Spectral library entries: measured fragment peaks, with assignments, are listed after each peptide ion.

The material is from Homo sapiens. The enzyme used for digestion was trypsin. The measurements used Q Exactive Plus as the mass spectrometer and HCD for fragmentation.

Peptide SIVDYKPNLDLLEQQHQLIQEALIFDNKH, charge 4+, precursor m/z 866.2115
120.081 28 imm. F
129.103 56
130.087 5
136.076 24 imm. Y
147.113 8
156.077 35 y1
163.112 16
171.113 5
173.129 100 a2
175.119 13
183.149 5
185.129 6 internal AL
197.129 5
199.181 9 internal LL-CO
201.124 47 b2
212.103 8 internal PN
225.104 5
226.119 10
227.176 5 internal LL
230.114 5 internal EQ-CO
240.098 5 internal EQ-H2O
242.150 9 internal QL
243.113 12
243.146 10 internal NK
251.114 7
258.109 14 internal EQ
261.159 6 internal IF
283.142 6
284.173 5 y2
292.166 13 internal YK
300.193 5 b3
323.136 6
329.147 6 internal QEA
341.146 6
365.219 5
372.189 12
387.207 6 y6^2+
398.214 13 y3
414.177 6
415.222 9 b4
470.202 6
505.241 10 internal FDNK
513.245 16 y4
578.281 6 b5
660.310 30 y5
773.396 21 y6
806.417 6 b14-NH3^2+
877.457 5
886.480 11 y7
933.472 7
945.469 5
947.497 10 b16^2+
957.519 8 y8
1011.523 10 b17^2+
1062.568 5
1068.063 14 b18^2+
1076.546 10
1086.562 5 y9
1088.565 6
1105.583 5
1124.600 11 b19^2+
1145.580 7 b10
1188.630 6 b20^2+
1246.648 6
Posterior probability: 0.99